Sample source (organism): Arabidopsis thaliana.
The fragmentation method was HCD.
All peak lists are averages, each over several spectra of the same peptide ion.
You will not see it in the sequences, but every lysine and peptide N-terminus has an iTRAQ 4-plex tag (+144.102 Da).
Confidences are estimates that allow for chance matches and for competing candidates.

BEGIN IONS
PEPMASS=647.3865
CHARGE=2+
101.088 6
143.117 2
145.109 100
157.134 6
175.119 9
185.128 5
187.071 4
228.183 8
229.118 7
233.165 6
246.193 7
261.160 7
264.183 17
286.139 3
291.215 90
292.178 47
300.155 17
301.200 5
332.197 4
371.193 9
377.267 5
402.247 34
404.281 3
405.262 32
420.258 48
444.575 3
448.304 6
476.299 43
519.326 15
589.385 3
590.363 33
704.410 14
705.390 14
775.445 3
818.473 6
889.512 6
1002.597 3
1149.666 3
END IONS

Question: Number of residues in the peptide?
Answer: It contains 9 residues.

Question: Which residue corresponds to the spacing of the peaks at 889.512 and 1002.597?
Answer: The spacing of 113.085 matches leucine or isoleucine (L/I), whose residue mass is 113.084.

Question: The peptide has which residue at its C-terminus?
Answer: K (lysine).

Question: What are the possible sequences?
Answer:
1. FLAIDAVEK, high, 99%

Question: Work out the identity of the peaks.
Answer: 145.109 [intact tag]; 291.215 [y1]; 420.258 [y2]; 292.178 [b1]; 476.299 [b3]; 402.247 [y2-H2O]; 590.363 [y4]; 405.262 [b2]; 264.183 [a1]; 300.155 [int AID]; 519.326 [y3]; 704.410 [b5]; 705.390 [y5]; 371.193 [int AIDA]; 229.118 [int ID]; 818.473 [y6]; 157.134 [int LA-CO]; 889.512 [y7]; 448.304 [a3]; 185.128 [int LA]; 377.267 [a2]; 187.071 [int DA]; 286.139 [int DAV]; 589.385 [b4]; 775.445 [b6]; 1002.597 [y8]

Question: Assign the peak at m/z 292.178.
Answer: The ion at m/z 292.178 is b1, corresponding to the first residue (F), charge 1+.